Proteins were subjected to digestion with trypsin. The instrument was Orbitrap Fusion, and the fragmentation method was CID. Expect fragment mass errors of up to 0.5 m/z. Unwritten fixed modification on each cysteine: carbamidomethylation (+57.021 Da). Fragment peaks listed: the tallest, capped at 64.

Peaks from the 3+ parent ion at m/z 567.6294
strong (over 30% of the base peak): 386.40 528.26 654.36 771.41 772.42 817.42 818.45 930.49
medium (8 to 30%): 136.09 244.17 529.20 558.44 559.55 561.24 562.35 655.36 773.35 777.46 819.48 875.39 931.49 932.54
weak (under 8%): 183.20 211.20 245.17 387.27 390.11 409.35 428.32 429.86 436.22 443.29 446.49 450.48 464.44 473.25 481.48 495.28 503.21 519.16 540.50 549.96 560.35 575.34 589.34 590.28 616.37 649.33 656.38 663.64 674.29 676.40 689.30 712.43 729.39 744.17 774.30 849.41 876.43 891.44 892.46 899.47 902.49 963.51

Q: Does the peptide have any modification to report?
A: No, none.

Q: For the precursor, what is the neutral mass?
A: (m/z − 1.00728) × 3 = 1699.866 Da.

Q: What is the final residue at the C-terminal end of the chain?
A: It is lysine (K).

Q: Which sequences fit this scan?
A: KVEAPEYIPISDDPK
Confidence: secure

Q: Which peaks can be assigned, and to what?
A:
136.09: Imm-Y
211.20: b2-NH3
244.17: y2
386.40: y7++
409.35: b7++
428.32: b4
561.24: y5
654.36: b6
655.36: b6 isotope
674.29: y6
729.39: b13++
771.41: y7
772.42: y7 isotope
817.42: b7
818.45: b7 isotope
930.49: b8
931.49: b8 isotope

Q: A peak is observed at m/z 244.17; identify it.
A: m/z 244.17 corresponds to y2, i.e. the last 2 residues (PK), charge 1+.

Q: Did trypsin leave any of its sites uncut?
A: 1 skipped, after K1.